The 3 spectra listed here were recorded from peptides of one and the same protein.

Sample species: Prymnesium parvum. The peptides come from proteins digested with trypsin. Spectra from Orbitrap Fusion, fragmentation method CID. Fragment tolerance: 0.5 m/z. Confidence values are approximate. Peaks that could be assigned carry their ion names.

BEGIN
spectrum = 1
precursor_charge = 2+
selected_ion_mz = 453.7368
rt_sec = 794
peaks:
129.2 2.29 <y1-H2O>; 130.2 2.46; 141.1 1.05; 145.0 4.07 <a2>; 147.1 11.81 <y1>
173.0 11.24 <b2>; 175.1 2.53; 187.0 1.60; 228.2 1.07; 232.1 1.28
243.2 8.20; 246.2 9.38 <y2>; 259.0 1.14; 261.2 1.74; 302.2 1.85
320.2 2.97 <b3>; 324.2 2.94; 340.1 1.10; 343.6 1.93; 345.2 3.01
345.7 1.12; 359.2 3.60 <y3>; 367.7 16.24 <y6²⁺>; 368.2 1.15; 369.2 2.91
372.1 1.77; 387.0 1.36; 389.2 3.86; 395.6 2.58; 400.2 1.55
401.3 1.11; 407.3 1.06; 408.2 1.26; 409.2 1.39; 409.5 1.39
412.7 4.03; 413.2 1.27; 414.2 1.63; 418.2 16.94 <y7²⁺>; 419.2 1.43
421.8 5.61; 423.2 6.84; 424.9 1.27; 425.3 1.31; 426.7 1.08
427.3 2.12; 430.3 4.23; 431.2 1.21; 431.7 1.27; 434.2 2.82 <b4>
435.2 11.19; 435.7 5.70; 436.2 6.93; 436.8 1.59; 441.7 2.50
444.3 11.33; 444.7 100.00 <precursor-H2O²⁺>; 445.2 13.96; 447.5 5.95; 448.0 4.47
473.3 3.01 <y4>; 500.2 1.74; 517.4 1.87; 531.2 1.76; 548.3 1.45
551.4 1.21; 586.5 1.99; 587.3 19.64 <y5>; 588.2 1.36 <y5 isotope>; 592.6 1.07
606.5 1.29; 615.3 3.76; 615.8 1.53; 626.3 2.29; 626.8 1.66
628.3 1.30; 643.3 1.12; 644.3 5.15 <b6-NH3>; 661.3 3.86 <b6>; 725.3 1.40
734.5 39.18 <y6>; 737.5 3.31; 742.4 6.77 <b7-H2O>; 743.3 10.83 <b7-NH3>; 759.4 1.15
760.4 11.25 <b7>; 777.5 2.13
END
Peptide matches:
- ATM(+15.99)NNLVK (99%)

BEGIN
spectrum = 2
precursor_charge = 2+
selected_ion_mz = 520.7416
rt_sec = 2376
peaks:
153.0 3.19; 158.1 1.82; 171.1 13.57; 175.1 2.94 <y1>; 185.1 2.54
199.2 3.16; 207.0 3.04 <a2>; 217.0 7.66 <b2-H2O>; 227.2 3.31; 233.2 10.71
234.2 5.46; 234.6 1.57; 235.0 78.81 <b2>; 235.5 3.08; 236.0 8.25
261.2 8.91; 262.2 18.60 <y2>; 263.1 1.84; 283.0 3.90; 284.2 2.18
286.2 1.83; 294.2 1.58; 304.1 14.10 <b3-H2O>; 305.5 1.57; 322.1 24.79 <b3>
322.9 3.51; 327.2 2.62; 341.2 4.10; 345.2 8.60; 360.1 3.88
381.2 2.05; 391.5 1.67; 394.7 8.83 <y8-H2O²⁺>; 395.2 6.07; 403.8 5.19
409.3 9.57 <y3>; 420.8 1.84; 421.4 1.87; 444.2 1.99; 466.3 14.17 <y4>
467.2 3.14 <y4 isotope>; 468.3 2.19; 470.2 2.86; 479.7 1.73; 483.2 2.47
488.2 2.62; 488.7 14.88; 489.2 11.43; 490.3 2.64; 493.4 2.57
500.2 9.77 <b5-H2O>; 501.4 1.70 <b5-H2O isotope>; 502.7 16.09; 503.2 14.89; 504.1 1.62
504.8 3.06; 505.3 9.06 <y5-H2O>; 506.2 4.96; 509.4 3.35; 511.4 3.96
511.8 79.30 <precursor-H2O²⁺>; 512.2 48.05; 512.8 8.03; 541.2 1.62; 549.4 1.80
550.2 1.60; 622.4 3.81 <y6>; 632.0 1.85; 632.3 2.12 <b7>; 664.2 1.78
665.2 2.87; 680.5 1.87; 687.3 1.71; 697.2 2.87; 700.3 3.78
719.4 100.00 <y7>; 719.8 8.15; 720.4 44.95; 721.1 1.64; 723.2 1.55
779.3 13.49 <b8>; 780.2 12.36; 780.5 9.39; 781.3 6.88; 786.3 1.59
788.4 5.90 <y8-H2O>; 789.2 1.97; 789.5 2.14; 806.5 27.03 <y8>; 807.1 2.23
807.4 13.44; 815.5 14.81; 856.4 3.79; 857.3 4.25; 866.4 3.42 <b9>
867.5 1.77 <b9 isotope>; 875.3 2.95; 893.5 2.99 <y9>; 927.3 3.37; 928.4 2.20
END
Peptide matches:
- M(+15.99)SSPVGGFSR (99%)

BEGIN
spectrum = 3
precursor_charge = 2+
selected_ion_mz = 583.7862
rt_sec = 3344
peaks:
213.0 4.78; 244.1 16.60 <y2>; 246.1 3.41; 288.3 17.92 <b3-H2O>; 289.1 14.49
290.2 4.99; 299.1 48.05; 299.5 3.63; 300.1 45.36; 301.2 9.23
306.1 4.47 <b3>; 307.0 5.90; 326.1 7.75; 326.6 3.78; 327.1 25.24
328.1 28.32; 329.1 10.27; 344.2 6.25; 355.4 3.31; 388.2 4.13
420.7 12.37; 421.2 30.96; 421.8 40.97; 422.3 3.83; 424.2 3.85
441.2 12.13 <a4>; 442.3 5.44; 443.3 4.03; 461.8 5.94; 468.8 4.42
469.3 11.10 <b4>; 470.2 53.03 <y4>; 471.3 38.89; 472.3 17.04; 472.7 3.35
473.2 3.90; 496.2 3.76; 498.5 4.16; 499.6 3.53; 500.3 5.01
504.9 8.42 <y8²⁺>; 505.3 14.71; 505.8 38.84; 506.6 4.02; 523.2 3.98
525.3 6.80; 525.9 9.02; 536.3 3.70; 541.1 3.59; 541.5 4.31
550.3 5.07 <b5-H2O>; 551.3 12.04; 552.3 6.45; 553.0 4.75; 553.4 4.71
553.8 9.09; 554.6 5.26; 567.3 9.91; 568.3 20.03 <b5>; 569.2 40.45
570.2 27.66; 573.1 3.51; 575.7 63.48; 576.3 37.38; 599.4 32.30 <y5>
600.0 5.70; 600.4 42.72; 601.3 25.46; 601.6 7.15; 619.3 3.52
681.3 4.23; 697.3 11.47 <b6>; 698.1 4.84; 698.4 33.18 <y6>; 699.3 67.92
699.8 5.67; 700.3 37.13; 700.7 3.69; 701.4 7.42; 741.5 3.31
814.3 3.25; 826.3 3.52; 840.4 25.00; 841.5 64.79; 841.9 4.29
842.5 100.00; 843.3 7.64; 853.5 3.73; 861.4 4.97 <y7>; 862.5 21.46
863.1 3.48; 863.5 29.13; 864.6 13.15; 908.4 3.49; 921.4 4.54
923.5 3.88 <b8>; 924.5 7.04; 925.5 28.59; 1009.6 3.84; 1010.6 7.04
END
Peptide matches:
- GTFYVEPEPK (99%)

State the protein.
60S ribosomal protein L7 (AB1Y20_013660, A0AB34IG56).

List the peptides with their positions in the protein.
GTFYVEPEPK (69-78), ATMNNLVK (118-125), MSSPVGGFSR (206-215).

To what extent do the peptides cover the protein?
Coverage by residue: 28 of 241 (12%).